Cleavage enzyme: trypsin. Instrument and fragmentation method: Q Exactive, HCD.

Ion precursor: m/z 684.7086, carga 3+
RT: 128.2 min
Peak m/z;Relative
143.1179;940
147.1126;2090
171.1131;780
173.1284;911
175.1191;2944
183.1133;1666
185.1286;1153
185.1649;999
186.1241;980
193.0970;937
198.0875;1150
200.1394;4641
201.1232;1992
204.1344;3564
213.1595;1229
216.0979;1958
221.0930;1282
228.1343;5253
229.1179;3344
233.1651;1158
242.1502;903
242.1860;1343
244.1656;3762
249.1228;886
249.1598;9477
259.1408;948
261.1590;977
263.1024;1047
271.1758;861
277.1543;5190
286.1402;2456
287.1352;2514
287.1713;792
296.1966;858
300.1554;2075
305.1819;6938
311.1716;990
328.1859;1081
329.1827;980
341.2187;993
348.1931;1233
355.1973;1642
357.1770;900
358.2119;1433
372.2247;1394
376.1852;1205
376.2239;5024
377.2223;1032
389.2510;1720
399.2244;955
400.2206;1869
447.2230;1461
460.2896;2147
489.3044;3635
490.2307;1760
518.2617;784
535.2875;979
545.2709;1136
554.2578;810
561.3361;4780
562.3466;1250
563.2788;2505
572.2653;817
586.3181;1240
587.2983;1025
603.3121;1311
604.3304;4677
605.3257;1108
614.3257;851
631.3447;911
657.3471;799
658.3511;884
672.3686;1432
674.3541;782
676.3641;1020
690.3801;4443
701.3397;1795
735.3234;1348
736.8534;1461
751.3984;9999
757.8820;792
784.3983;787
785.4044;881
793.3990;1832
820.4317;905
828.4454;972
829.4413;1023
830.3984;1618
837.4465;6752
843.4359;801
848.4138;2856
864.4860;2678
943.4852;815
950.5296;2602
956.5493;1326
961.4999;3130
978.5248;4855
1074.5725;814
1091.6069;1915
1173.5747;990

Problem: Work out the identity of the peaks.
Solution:
147.1126: y1 +K
204.1344: y2 +G
305.1819: y3 +T
489.3044: y5 +IA
604.3304: y6 +D
751.3984: y7 +F
864.4860: y8 +I
978.5248: y9 +N
1091.6069: y10 +I
277.1543: b2 +YL
348.1931: b3 +A
563.2788: b6 +SGA
676.3641: b7 +I
848.4138: b9 +DG
961.4999: b10 +I
186.1241: y2-H2O
287.1713: y3-H2O
358.2119: y4-H2O
586.3181: y6-H2O
587.2983: y6-NH3
259.1408: b2-H2O
545.2709: b6-H2O
658.3511: b7-H2O
830.3984: b9-H2O
943.4852: b10-H2O
249.1598: a2
535.2875: a6
143.1179: int. GI-CO
171.1131: int. GI
185.1286: int. LA
198.0875: int. ASG-H2O
200.1394: int. IN-CO
201.1232: int. ID-CO
216.0979: int. ASG
228.1343: int. IN
229.1179: int. ID
233.1651: int. IF-CO
242.1502: int. GAI
261.1590: int. IF
263.1024: int. FD
286.1402: int. IDG
287.1352: int. ASGA
300.1554: int. AID
329.1827: int. LASG
341.2187: int. IIN
357.1770: int. GAID
376.1852: int. IFD
399.2244: int. IDGI
447.2230: int. FDIA
490.2307: int. NIFD

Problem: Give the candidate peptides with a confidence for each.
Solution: YLASGAIDGIINIFDIATGK (0.99)